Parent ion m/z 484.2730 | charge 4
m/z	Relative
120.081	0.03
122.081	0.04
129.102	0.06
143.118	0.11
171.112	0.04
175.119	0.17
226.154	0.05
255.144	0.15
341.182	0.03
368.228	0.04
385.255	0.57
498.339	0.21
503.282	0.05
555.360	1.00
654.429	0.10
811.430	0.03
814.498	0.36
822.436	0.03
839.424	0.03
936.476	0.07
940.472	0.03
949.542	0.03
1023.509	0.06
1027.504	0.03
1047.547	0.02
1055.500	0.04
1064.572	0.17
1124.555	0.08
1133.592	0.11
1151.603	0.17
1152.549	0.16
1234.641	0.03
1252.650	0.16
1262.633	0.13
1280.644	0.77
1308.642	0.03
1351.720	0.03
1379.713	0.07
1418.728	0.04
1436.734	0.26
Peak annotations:
y1: 175.12
y3: 385.26
y4: 498.34
y5: 555.36
y6: 654.43
b2: 226.15
b3: 341.18
b8: 949.54
b9: 1064.57
b10: 1151.60
b11: 1280.64
b12: 1379.71
b13: 1436.73
y2-NH3: 255.14
y3-NH3: 368.23
b9-NH3: 1047.55
b10-H2O: 1133.59
b11-H2O: 1262.63
b13-H2O: 1418.73
a11: 1252.65
a12: 1351.72
int GI-CO: 143.12
int GI: 171.11
Candidate peptides:
#1 KPDEIRPLDSEVGILPR (firm, 99%)
Modified residues: none; Molecular formula: C85H144N24O27; Bond coverage: 10 of 16; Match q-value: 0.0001; Protein: Polyribonucleotide nucleotidyltransferase (pnp, Q99UJ8); Position in protein: 324-340

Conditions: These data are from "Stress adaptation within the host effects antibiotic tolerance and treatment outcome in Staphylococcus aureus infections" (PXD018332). Organism(s): Staphylococcus aureus. Sample details: extract: insoluble protein fraction, trypsin digest. Cleaved with trypsin. MS instrument: Q Exactive.